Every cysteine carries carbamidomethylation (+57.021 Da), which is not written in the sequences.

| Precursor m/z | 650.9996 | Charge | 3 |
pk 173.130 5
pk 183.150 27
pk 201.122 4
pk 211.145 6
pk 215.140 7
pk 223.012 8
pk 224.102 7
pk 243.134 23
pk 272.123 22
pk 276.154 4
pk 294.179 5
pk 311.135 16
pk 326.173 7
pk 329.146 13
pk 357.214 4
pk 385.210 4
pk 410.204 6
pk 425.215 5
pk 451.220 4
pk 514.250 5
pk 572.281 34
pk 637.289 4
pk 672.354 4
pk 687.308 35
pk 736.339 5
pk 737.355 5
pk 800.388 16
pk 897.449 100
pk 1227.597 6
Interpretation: GDVIELPSGSVPIDFSYR - 0.99
PTMs: none
Chemical formula: C88H135N21O29
Explained intensity: 80%
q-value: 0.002
From protein: GTP pyrophosphokinase (relA, O54408)
Location: 401-418
Measured neutral mass: 1949.977 Da
Stretches of unproven order: G1-V3, L6-P7, S8-V11, S16-R18
Peak annotations:
425.215 y3
572.281 y4
687.308 y5
800.388 y6
897.449 y7
1227.597 y11
272.123 b3
385.210 b4
514.250 b5
357.214 a4
183.150 LP-CO internal
211.145 LP internal
215.140 IE-CO internal
243.134 IE internal
326.173 PID internal
329.146 PSGS internal

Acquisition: Proteolysis: trypsin. MS/MS fragmentation: HCD.